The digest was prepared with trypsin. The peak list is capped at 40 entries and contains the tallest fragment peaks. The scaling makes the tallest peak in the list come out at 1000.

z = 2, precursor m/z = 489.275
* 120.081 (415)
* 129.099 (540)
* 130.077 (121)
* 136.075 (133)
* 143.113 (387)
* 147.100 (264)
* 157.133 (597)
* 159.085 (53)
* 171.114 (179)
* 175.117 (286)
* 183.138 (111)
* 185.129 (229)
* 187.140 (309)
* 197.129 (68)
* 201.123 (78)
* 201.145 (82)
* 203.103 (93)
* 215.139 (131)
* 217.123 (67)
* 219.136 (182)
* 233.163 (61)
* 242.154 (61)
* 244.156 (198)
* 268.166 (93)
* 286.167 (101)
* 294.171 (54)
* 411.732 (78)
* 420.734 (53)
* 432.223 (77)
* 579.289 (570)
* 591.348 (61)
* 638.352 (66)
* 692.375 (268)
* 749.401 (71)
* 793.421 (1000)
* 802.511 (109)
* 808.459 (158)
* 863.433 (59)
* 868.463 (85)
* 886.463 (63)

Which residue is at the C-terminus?
R (arginine).

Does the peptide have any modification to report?
None.

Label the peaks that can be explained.
120.081 immonium F
157.133 a2
175.117 y1
185.129 b2
197.129 int IT-H2O
215.139 int IT
268.166 b3-H2O
432.223 y3
579.289 y4
692.375 y5
793.421 y6

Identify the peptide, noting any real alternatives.
AITIFQER (very strong, 99%)